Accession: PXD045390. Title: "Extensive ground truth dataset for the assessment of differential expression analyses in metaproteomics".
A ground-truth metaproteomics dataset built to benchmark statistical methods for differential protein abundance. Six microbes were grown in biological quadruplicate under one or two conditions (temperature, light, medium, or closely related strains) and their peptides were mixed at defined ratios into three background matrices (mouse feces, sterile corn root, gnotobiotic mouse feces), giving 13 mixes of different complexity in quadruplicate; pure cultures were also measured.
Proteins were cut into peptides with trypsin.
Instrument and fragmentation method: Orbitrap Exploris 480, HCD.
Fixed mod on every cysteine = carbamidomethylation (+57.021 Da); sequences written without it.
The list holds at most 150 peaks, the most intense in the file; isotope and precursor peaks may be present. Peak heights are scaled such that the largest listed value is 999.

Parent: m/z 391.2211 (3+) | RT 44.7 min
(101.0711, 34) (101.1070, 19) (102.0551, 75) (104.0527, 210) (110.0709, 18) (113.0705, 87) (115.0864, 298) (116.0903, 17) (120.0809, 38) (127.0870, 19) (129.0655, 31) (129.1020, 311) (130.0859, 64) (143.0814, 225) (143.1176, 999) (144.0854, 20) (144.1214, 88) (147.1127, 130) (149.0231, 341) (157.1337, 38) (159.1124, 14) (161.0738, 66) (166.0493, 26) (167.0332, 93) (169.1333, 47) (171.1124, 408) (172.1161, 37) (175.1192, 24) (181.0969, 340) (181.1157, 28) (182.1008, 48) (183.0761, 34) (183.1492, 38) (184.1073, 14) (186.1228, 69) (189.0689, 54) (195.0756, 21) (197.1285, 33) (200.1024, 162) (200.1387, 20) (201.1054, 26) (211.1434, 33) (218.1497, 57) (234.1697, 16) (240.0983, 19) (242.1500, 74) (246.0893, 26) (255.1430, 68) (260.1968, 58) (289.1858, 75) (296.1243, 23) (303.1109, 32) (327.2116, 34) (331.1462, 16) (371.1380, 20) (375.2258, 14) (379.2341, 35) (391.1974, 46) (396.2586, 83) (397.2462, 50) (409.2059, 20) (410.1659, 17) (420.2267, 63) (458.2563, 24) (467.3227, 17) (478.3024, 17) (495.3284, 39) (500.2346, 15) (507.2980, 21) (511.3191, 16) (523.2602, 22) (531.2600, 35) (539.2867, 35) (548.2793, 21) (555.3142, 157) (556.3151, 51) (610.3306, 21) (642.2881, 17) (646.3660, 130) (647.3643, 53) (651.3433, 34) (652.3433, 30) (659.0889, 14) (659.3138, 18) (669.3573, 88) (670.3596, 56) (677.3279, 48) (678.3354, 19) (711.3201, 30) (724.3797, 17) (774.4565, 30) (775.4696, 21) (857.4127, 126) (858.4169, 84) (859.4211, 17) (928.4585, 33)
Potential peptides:
- GKPLVEQMAAK: 99%
Mods: none; Precursor error: -1.4 ppm; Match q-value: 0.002; Observed mass: 1170.641 Da
Ions assigned:
147.1127 y1 +K
218.1497 y2 +A
289.1858 y3 +A
420.2267 y4 +M
548.2793 y5 +Q
677.3279 y6 +E
186.1228 b2 +GK
396.2586 b4 +PL
495.3284 b5 +V
129.1020 y1-H2O
130.0859 y1-NH3
200.1387 y2-H2O
531.2600 y5-NH3
659.3138 y6-H2O
379.2341 b4-NH3
478.3024 b5-NH3
101.0711 immonium Q
101.1070 immonium K
102.0551 immonium E
104.0527 immonium M
678.3354 y6 M+1